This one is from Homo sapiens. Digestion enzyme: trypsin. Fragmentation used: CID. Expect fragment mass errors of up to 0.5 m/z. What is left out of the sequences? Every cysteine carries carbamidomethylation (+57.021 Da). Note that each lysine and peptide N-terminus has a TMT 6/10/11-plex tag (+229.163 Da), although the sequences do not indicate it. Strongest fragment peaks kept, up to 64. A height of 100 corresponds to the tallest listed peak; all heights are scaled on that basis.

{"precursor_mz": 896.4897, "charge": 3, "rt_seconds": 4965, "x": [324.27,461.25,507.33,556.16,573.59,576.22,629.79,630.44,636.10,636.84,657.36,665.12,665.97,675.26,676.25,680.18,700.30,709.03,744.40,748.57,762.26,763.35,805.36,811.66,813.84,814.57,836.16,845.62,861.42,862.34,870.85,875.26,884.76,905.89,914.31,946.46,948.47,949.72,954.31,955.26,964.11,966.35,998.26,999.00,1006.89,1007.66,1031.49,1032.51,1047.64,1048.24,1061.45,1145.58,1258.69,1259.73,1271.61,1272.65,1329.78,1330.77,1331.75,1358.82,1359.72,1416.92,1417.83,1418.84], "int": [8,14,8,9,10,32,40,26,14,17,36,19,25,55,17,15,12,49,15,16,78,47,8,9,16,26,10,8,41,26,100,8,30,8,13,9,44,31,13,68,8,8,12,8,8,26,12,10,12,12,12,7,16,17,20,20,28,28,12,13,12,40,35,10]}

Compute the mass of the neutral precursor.
2686.447 Da, the result of (m/z minus 1.00728) times 3.

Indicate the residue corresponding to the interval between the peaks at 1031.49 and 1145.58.
gap=114.09; residue=asparagine (N); residue mass=114.04

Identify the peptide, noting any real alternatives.
LNVTSTWNLASPLLSVSVDGTQR
Estimated probability: 0.99

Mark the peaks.
mz,ion
461.25,y4
576.22,y5 +D
675.26,y6 +V
762.26,y7 +S
861.42,y8 +V
948.47,y9 +S
1061.45,y10 +L
1271.61,y12 +PL
636.84,y12++
1358.82,y13 +S
680.18,y13++
657.36,b4
744.40,b5 +S
845.62,b6 +T
1031.49,b7 +W
1145.58,b8 +N
1258.69,b9 +L
629.79,b9++
1329.78,b10 +A
709.03,b11++ +S
813.84,b13++ +PL
870.85,b14++ +L
914.31,b15++ +S
748.57,b12-H2O++
1047.64,b18-H2O++
1006.89,b17++ or y19-H2O++
676.25,y6 M+1
763.35,y7 M+1
862.34,y8 M+1
1032.51,b7 M+1
1272.65,y12 M+1
1330.77,b10 M+1
1359.72,y13 M+1